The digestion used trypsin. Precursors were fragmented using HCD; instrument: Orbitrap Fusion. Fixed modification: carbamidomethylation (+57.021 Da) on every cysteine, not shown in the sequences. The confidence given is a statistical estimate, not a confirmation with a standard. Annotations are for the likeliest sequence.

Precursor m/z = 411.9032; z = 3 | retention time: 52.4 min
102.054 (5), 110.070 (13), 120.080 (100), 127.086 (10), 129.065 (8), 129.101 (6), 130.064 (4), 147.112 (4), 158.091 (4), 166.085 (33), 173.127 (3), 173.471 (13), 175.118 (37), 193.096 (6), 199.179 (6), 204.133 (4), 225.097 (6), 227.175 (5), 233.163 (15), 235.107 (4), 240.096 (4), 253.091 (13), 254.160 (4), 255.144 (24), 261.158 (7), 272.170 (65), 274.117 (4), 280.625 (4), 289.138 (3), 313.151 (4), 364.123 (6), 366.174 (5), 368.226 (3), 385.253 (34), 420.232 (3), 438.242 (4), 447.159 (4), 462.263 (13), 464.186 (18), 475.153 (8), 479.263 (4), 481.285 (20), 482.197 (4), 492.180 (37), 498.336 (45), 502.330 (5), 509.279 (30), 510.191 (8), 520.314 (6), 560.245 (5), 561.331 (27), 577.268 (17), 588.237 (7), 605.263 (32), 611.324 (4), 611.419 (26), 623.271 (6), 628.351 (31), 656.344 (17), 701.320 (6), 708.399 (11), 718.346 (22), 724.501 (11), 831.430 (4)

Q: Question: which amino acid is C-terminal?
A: It is arginine (R).

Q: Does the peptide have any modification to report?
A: None.

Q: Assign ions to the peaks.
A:
ion	m/z
y1	175.118
y2	272.170
y3	385.253
y4	498.336
y5	611.419
y6	724.501
b4	510.191
b5	623.271
y1-NH3	158.091
y2-H2O	254.160
y2-NH3	255.144
y3-NH3	368.226
b2-H2O	240.096
b4-H2O	492.180
b5-H2O	605.263
b6-H2O	718.346
b7-H2O	831.430
a1	102.054
a4	482.197
internal IL-CO	199.179
internal DH-CO	225.097
internal IL	227.175
internal DH	253.091
internal DHI	366.174
Imm-H	110.070

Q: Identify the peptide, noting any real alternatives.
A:
1. EQDHILIIPR	high

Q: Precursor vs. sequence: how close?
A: Error 0.0 ppm vs. calculated m/z 411.9032.

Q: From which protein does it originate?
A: Gamma-adducin isoform X1 (ROHU_012345, A0A498LDW5), residues 168 to 177; it is shared, with other genes numbering 1.

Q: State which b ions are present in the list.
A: b4 and b5.

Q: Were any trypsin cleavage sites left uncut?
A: No missed sites.